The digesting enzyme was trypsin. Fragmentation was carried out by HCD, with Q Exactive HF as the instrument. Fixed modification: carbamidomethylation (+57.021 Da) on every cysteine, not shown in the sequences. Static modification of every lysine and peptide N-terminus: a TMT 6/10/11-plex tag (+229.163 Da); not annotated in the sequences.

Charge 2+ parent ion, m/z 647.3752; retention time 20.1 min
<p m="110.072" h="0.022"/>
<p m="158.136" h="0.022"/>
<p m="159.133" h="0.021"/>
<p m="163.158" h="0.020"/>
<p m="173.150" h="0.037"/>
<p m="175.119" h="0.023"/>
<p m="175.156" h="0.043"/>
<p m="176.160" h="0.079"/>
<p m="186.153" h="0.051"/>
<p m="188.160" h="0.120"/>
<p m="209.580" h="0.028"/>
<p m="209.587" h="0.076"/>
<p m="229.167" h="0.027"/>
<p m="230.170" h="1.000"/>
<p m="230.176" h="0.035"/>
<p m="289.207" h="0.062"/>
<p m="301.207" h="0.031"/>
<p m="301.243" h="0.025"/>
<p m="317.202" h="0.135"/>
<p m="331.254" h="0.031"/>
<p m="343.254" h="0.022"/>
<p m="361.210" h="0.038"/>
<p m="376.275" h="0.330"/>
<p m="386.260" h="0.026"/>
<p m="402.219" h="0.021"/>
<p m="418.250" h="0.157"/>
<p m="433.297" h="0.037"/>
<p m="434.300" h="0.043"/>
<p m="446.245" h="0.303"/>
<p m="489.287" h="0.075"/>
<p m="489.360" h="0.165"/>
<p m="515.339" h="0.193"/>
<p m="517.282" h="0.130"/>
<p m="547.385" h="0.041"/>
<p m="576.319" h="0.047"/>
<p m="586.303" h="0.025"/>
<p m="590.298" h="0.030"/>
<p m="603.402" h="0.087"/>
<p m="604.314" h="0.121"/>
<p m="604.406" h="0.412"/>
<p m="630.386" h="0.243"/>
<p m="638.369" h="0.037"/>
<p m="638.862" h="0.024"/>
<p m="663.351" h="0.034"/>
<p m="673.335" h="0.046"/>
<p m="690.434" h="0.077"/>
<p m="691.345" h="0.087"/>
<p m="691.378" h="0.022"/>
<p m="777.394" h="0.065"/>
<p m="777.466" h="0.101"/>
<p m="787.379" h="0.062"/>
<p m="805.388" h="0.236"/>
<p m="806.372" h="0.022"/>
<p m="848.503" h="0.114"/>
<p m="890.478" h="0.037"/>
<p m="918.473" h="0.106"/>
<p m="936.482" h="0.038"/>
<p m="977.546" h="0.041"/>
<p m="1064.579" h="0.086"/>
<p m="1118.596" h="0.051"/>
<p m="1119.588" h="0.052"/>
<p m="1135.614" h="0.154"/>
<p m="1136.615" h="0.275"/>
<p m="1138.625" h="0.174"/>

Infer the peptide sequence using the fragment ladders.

Precursor (2+) at m/z 647.3752: neutral mass 1292.736 Da.

Here is the y series, read from the C-terminus and starting from water plus a proton (19.018):
y1 376.275: +357.257 = K(+229.16)
y2 489.360: +113.085 = L/I
y3 603.402: +114.042 = N
y4 690.434: +87.032 = S
y5 777.466: +87.032 = S
y6 848.503: +71.037 = A
y7 977.546: +129.043 = E
Final y -> MH+: 316.20 = S with the terminal +229.16

b ions: N-terminus first, starting mass one proton (1.007):
b1 317.202: +316.195 = S with the terminal +229.16
b2 446.245: +129.043 = E
b3 517.282: +71.037 = A
b4 604.314: +87.032 = S
b5 691.345: +87.031 = S
b6 805.388: +114.043 = N
b7 918.473: +113.085 = L/I
Going from the last b ion to the whole peptide (MH+ minus water): 357.26 = K(+229.16)

So the match is SEASSNLK, and its mass works out to 1292.734 Da. Note that the steps do not separate L from I.

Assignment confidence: 99%
Ions assigned:
m/z 230.170: whole tag
m/z 289.207: a(1)
m/z 317.202: b(1)
m/z 376.275: y(1)
m/z 418.250: a(2)
m/z 446.245: b(2)
m/z 489.287: a(3)
m/z 489.360: y(2)
m/z 517.282: b(3)
m/z 576.319: a(4)
m/z 586.303: b(4)-H2O
m/z 603.402: y(3)
m/z 604.314: b(4)
m/z 638.369: parent-H2O++
m/z 638.862: parent-NH3++
m/z 663.351: a(5)
m/z 673.335: b(5)-H2O
m/z 690.434: y(4)
m/z 691.345: b(5)
m/z 777.394: a(6)
m/z 777.466: y(5)
m/z 787.379: b(6)-H2O
m/z 805.388: b(6)
m/z 848.503: y(6)
m/z 890.478: a(7)
m/z 918.473: b(7)
m/z 977.546: y(7)